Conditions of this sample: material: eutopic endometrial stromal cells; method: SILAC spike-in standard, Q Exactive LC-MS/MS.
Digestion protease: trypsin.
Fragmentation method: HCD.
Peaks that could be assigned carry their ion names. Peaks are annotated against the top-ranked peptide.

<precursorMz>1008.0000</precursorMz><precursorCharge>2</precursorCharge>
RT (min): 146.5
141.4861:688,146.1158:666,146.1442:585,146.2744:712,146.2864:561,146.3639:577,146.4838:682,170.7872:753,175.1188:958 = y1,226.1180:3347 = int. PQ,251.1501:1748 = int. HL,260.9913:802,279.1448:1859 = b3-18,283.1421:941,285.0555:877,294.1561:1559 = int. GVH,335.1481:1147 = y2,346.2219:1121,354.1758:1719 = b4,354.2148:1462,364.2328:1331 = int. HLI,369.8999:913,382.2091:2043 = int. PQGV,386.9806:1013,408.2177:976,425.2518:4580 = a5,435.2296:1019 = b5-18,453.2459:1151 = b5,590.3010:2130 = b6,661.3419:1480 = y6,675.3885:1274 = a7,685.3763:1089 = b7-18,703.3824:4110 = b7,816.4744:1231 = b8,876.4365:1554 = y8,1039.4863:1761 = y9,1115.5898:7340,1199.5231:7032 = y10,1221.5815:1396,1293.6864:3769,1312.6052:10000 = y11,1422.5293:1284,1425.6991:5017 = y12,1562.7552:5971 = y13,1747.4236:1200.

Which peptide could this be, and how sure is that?
APQGVHLIC(+57.02)YSQGGLVC(+57.02)R
Posterior probability: 0.99

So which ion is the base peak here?
Peak m/z 1312.6052 -> y11: the last 11 residues (ICYSQGGLVCR), charge 1+.

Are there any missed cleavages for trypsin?
Count: 0.

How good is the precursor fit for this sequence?
By calculation the m/z is 1008.0011, which means an error of -1.1 ppm.